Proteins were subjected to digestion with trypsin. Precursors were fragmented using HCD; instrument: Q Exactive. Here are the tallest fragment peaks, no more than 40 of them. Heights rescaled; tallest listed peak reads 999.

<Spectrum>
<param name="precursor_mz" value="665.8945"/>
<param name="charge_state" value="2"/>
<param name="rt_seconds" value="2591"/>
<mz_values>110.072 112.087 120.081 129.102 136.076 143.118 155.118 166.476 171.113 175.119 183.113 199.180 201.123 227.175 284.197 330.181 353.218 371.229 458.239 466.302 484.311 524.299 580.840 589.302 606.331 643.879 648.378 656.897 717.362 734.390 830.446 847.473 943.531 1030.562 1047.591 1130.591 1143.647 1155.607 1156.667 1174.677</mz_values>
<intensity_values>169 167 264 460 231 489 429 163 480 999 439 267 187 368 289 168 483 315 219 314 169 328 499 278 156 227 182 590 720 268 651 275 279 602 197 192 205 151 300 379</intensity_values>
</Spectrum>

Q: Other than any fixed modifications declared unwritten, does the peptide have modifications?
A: Negative.

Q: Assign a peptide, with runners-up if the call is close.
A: GILSLIQSSTRR
Match confidence: 99%

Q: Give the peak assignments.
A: 175.119 (y1), 717.362 (y6-NH3), 830.446 (y7-NH3), 1030.562 (y9-NH3), 580.840 (y10^2), 143.118 (a2), 353.218 (b4-H2O), 171.113 (b2), 183.113 (int. LS-H2O), 227.175 (int. IL), 524.299 (y9^2), 371.229 (b4), 466.302 (b5-H2O), 1156.667 (b11), 284.197 (b3), 943.531 (y8-NH3), 589.302 (y5-NH3), 847.473 (y7), 734.390 (y6), 199.180 (int. IL-CO), 1143.647 (y10-NH3), 1047.591 (y9), 201.123 (int. LS), 484.311 (b5), 112.087 (R-NH3 immonium), 606.331 (y5)